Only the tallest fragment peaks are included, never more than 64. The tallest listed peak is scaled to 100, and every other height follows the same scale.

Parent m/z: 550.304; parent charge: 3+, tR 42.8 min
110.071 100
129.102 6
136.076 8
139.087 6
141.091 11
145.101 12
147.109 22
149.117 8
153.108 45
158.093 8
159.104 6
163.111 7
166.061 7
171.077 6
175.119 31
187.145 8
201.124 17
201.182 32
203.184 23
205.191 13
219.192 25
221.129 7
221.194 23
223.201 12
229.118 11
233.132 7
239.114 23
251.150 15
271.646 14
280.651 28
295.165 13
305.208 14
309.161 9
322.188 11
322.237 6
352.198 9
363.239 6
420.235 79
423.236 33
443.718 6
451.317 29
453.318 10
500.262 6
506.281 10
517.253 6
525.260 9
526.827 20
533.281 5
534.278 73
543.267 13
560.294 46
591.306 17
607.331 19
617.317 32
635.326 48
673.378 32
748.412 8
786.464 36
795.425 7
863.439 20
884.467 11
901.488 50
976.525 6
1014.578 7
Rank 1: [iTRAQ8plex]-DNTIN[Deamidated]LIHTFR
Posterior probability: 99%
Explained intensity: 64%
Backbone bonds with an ion: 10 of 10
Neutral mass: 1647.890 Da
Peaks accounted for: 110.071 Imm-H, 158.093 y1-NH3, 175.119 y1, 201.124 int(IN[Deamidated]-CO), 229.118 int(IN[Deamidated]), 239.114 int(HT), 251.150 int(IH), 271.646 y4-H2O^2+, 280.651 y4^2+, 322.188 y2, 352.198 int(IHT), 420.235 b1, 423.236 y3, 506.281 a2, 517.253 b2-NH3, 534.278 b2, 543.267 y4-NH3, 560.294 y4, 607.331 a3, 617.317 b3-H2O, 635.326 b3, 673.378 y5, 748.412 b4, 786.464 y6, 863.439 b5, 884.467 y7-NH3, 901.488 y7, 976.525 b6, 1014.578 y8

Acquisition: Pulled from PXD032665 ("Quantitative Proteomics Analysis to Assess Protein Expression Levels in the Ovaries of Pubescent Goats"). The sample was prepared from Capra hircus. Experimental condition: strain: Anhui white goat; material: ovary; itraq mix: prepubertal and pubertal ovaries. The digestion used trypsin. Instrument | Q Exactive HF.